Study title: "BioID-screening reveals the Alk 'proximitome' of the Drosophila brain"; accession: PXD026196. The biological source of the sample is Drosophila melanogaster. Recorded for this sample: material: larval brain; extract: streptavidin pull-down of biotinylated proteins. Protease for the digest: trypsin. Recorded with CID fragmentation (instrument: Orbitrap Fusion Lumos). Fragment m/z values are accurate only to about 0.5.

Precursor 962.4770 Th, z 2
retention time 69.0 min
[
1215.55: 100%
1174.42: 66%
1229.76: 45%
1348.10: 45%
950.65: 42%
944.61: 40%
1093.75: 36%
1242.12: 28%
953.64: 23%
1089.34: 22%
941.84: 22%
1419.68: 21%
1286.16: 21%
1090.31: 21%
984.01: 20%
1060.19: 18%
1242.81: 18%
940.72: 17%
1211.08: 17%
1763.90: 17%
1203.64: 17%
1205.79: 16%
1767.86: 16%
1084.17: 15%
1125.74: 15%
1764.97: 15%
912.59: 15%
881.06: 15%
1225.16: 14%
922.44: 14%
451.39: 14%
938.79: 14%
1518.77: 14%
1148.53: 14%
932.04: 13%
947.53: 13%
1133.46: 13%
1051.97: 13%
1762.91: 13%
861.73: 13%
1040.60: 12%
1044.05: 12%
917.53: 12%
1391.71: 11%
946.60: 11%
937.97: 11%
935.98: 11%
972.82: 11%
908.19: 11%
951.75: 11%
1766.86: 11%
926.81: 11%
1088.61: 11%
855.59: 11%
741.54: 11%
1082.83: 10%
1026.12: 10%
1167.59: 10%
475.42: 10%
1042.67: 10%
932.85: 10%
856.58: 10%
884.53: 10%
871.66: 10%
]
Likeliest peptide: [+304.2071]-TVSEYSAYWEQTR
P(correct): 0.90
Mods: a TMTpro tag on the N-terminus | Formula: C80[13C]7H127N19[15N]2O28 | Monoisotopic mass: 1922.9335 Da | Mass error: +3.1 ppm | Share of listed intensity explained: 9% | Backbone bonds with an ion: 7 of 12 | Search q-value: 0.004 | Residues whose order the peaks leave open: S3-E4, S6-A7, E10-R13
Fragment matches: 884.53 = b(5)+; 1040.60 = y(8)+; 1042.67 = b(7)+; 1203.64 = y(9)+; 1205.79 = b(8)+; 1391.71 = b(9)+; 1419.68 = y(11)+; 1518.77 = y(12)+